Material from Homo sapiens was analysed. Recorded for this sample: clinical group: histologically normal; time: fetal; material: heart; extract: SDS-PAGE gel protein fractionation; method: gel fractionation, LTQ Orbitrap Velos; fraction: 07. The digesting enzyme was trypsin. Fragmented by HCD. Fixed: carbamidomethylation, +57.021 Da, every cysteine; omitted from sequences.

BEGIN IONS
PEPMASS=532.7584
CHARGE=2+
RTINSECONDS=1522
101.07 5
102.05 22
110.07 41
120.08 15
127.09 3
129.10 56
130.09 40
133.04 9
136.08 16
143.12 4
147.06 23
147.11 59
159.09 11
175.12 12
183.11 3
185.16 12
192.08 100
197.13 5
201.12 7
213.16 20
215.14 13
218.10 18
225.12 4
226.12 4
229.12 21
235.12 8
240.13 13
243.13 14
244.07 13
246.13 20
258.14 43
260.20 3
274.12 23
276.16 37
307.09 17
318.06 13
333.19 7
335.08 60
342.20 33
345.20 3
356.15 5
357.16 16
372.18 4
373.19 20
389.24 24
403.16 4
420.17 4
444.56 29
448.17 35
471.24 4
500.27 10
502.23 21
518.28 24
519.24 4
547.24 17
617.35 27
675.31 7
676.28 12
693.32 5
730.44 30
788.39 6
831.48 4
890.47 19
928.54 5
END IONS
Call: [+43.0058]-MCLVEIEK (secure, 99%)
Modified residues: carbamylation on the N-terminus; Elemental formula: C44H77N11O15S2; Monoisotopic mass: 1063.5042 Da; Mass error: -1.8 ppm; Backbone bonds with an ion: 7 of 7; From protein: NADH-ubiquinone oxidoreductase 75 kDa subunit, mitochondrial (NDUFS1, P28331); Residues: 77-84; Organism: Homo sapiens; Neutral mass: 1063.502 Da; Order not fixed by the main ion series: none
Annotation: {"102.05": "immonium E", "129.10": "y1-H2O", "130.09": "y1-NH3", "133.04": "immonium C(cam)", "147.06": "a1", "147.11": "y1", "185.16": "int. LV-CO", "201.12": "int. VE-CO", "213.16": "int. LV", "215.14": "int. EI-CO", "225.12": "int. EI-H2O", "229.12": "int. VE", "243.13": "int. EI", "246.13": "int. CL-CO", "258.14": "y2-H2O", "274.12": "int. CL", "276.16": "y2", "307.09": "a2", "335.08": "b2", "342.20": "int. LVE", "372.18": "int. EIE", "373.19": "int. CLV", "389.24": "y3", "420.17": "a3", "448.17": "b3", "471.24": "int. VEIE", "500.27": "y4-H2O", "502.23": "int. CLVE", "518.28": "y4", "519.24": "a4", "547.24": "b4", "617.35": "y5", "676.28": "b5", "730.44": "y6", "890.47": "y7"}